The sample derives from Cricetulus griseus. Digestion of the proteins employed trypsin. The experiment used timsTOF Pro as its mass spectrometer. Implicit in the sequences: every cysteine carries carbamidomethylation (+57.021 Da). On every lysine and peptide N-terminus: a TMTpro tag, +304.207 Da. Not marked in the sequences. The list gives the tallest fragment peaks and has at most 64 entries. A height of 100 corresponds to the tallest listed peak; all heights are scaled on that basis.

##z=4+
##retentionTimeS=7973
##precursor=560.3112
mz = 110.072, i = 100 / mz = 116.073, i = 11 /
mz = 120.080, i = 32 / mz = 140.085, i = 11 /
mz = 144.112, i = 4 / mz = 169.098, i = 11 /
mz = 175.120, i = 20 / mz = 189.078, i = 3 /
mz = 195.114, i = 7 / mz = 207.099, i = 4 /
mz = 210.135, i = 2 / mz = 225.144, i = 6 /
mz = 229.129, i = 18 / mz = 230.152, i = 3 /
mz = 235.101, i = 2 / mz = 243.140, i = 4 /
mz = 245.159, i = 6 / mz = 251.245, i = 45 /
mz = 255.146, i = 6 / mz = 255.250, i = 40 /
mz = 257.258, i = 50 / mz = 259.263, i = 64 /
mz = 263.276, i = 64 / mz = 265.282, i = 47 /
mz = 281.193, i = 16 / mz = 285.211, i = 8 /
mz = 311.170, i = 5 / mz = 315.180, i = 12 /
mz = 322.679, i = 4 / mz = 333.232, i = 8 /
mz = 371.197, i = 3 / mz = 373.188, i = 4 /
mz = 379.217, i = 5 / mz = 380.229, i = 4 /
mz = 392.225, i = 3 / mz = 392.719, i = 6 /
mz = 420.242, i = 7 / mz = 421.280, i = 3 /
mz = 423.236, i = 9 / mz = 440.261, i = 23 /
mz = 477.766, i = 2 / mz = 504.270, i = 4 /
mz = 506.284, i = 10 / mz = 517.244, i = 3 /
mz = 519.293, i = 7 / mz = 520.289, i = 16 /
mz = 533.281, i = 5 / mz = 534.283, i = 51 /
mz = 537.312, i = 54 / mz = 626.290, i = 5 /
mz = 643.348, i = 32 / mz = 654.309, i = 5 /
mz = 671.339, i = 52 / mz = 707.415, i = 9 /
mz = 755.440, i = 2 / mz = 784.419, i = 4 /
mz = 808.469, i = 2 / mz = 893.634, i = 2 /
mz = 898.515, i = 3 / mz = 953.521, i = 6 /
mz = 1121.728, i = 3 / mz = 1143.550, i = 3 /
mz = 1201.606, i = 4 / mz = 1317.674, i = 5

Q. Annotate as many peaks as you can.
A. {"110.072": "imm H", "120.080": "imm F", "169.098": "internal-PA", "175.120": "y1", "195.114": "internal-PP", "255.146": "y2-NH3", "392.719": "b4^2", "420.242": "b1", "423.236": "y4-NH3", "440.261": "y4", "477.766": "b6^2", "506.284": "a2", "519.293": "b7-H2O^2", "520.289": "y5-NH3", "534.283": "b2", "537.312": "y5", "643.348": "a3", "654.309": "b3-NH3", "671.339": "b3", "707.415": "y7", "784.419": "b4", "808.469": "y8", "1317.674": "b9"}

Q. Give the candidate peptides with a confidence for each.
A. DNHLLGTFDLTGIPPAPR, 99%

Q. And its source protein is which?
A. Endoplasmic reticulum chaperone BiP (HSPA5, G3I8R9), residues 475 to 492 (shared; other genes: 1).

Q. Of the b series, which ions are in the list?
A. b1, b2, b3, b4, b6 and b9.

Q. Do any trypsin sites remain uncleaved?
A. None present.